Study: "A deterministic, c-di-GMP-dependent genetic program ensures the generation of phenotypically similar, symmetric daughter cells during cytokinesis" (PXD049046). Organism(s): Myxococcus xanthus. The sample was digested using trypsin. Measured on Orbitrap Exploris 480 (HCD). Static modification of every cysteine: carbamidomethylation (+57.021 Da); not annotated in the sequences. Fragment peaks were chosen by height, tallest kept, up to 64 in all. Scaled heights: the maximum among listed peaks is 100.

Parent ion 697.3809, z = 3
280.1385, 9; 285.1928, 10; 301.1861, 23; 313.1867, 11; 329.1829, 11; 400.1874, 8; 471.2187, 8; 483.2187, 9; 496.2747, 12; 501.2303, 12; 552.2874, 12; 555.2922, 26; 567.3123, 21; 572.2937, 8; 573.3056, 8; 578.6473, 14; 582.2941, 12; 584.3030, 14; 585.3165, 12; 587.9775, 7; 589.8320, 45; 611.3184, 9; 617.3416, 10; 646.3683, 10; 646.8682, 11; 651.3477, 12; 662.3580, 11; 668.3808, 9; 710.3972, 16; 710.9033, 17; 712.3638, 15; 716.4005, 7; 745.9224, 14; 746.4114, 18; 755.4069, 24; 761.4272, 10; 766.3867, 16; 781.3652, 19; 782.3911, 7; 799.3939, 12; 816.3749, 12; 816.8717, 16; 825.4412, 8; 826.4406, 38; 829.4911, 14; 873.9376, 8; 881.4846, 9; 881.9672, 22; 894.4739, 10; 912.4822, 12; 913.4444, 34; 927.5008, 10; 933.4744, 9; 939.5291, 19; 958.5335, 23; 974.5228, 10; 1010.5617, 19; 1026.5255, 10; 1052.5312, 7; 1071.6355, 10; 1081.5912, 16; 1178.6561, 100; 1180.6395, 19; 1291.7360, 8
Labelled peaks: 555.2922 = y5, 668.3808 = y6 +L, 755.4069 = y7 +S, 826.4406 = y8 +A, 939.5291 = y9 +L, 1010.5617 = y10 +A, 1081.5912 = y11 +A, 1178.6561 = y12 +P, 589.8320 = y12++, 1291.7360 = y13 +L, 646.3683 = y13++, 710.3972 = y15++ +GA, 745.9224 = y16++ +A, 881.4846 = y19++ +GDV, 329.1829 = b4, 501.2303 = b6 +GD, 799.3939 = b10, 912.4822 = b11 +L, 651.3477 = y6-NH3, 483.2187 = b6-H2O, 582.2941 = b7-H2O, 894.4739 = b11-H2O, 301.1861 = a4, 313.1867 = internal-AGAL, 646.8682 = y13++ 13C, 710.9033 = y15++ 13C
Sequences that fit:
  TGGLGDVAGALPAALASLGHDVK (confidence 99%)
Modifications: none | Chemical formula: C91H152N26O30 | Monoisotopic mass: 2089.1168 Da | Mass error: +2.0 ppm | Protein match: Glycogen synthase (glgA, Q1DCS0) | Protein positions: 16-38 | Organism: Myxococcus xanthus | Measured neutral mass: 2089.121 Da